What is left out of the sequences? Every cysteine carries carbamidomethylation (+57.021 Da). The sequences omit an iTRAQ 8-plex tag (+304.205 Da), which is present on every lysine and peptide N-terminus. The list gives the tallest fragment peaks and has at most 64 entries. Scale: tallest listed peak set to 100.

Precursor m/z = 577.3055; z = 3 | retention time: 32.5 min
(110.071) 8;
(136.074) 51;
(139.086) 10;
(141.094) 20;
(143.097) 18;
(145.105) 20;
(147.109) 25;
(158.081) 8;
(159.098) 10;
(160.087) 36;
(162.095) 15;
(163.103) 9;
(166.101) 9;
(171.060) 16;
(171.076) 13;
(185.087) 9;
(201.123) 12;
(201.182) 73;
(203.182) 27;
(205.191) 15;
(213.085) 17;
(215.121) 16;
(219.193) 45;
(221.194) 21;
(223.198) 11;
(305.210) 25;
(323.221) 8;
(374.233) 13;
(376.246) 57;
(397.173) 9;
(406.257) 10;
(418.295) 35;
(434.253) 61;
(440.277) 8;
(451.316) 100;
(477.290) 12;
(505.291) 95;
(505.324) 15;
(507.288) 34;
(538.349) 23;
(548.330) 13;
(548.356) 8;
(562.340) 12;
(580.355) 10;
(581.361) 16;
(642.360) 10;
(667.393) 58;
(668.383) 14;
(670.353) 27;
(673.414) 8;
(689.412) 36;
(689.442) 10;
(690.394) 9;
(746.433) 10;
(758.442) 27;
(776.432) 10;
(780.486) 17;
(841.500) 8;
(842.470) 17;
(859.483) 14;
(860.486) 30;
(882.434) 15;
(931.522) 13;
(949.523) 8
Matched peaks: 451.316: y1 +K; 538.349: y2 +S; 376.246: b1 +A; 507.288: b2 +M; 670.353: b3 +Y; 882.434: b5 +PD; 668.383: y3-NH3; 642.360: a3; 136.074: Imm-Y; 305.210: tag ion
Sequence: AMYPDYFSK (confidence 99%)
Formula: C67[13C]14H120N16[15N]2O21S | Theoretical neutral mass: 1728.9007 Da | Share of listed intensity explained: 25% | Bond coverage: 6 of 8 | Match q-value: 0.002 | Precursor neutral mass: 1728.895 Da

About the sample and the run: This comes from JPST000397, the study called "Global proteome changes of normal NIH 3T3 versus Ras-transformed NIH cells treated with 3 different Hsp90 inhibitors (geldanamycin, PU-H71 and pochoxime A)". The sample analysed here came from Mus musculus. Sample conditions: material: cultured fibroblast cells; time: 24 h treatment; medium: DMEM with 10% fetal bovine serum; mixed in run: normal NIH-3T3 and Ras-transformed NIH-3T3 cells treated with vehicle (DMSO), geldanamycin, PU-H71 or pochoxime A. The protein sample was treated with trypsin for digestion. Acquisition instrument: TripleTOF 5600.